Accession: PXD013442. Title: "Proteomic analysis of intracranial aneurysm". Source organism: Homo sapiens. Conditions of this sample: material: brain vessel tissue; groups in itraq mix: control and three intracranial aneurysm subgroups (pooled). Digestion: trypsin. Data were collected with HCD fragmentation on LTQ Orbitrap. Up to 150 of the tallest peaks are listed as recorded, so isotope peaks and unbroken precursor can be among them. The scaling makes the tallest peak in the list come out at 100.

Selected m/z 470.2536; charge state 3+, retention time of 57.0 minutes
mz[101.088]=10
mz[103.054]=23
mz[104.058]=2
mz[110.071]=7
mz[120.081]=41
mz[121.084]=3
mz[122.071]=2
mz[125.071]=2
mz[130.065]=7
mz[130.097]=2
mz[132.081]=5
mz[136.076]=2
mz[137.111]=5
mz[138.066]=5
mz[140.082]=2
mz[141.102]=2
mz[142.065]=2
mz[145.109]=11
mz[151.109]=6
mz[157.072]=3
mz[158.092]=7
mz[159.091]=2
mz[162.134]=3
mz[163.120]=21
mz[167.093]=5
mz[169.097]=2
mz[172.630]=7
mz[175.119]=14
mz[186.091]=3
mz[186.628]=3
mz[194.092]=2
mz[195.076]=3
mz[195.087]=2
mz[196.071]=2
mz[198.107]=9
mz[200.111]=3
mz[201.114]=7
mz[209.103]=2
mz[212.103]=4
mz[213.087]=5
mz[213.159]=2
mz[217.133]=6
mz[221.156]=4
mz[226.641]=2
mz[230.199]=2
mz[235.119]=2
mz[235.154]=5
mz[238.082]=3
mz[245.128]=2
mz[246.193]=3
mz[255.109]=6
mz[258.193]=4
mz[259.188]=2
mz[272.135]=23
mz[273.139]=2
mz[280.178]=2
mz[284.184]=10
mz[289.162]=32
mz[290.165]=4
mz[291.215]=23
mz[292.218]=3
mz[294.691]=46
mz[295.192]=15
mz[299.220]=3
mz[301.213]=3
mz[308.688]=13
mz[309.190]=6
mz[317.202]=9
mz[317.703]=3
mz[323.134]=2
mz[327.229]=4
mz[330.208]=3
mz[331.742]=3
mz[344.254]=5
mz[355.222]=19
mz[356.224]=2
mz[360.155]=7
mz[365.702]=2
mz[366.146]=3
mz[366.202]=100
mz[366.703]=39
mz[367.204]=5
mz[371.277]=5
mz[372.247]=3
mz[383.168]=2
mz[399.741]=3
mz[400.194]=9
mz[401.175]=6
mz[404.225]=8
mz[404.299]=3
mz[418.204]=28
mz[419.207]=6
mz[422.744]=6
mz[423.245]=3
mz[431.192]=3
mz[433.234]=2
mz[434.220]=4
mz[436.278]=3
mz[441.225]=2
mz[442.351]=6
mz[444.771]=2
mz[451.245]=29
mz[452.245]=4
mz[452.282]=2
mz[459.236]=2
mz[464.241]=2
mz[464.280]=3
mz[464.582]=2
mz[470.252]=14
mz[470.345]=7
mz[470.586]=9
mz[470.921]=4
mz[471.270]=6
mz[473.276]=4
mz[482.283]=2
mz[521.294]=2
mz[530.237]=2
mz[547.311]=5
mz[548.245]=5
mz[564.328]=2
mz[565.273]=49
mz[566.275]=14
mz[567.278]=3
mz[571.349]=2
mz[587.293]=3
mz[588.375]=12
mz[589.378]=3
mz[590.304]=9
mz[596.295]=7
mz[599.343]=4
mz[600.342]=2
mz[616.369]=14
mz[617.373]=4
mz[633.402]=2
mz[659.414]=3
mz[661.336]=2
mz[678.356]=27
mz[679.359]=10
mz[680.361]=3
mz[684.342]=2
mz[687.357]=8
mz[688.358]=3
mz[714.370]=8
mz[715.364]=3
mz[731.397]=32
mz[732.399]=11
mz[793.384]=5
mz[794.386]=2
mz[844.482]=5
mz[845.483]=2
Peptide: [iTRAQ4plex]-RAPFDLFENR (99%)
PTMs: an iTRAQ 4-plex tag on the N-terminus
Mass error: +0.6 ppm
Bond coverage: 9 of 9
Protein match: Heat shock protein HSP 90-alpha (HSP90AA1, P07900)
Precursor neutral mass: 1407.739 Da
Stretches of unproven order: none
Fragment assignments: {"120.08": "immonium F", "121.08": "immonium F isotope", "141.10": "internal-AP-CO", "145.11": "intact tag", "151.11": "b1++", "158.09": "y1-NH3", "169.10": "internal-AP", "175.12": "y1", "186.63": "b2++", "217.13": "internal-PF-CO", "226.64": "b3-NH3++", "235.15": "b3++", "245.13": "internal-PF", "272.14": "y2-NH3", "273.14": "y2-NH3 isotope", "289.16": "y2", "290.17": "y2 isotope", "301.21": "b1", "308.69": "b4++", "309.19": "b4++ isotope", "344.25": "a2", "355.22": "b2-NH3", "356.22": "b2-NH3 isotope", "360.16": "internal-PFD", "366.20": "b5++", "366.70": "b5++ isotope", "367.20": "b5++ 2nd isotope", "372.25": "b2", "400.19": "y3-H2O", "401.18": "y3-NH3", "418.20": "y3", "419.21": "y3 isotope", "422.74": "b6++", "423.25": "b6++ isotope", "431.19": "internal-APFD", "464.58": "p-NH3+++", "470.25": "p+++", "470.59": "p+++ isotope", "470.92": "p+++ 2nd isotope", "548.25": "y4-NH3", "565.27": "y4", "566.28": "y4 isotope", "567.28": "y4 2nd isotope", "588.38": "a4", "589.38": "a4 isotope", "599.34": "b4-NH3", "600.34": "b4-NH3 isotope", "616.37": "b4", "617.37": "b4 isotope", "661.34": "y5-NH3", "678.36": "y5", "679.36": "y5 isotope", "680.36": "y5 2nd isotope", "714.37": "b5-NH3", "731.40": "b5", "732.40": "b5 isotope", "793.38": "y6", "794.39": "y6 isotope", "844.48": "b6", "845.48": "b6 isotope"}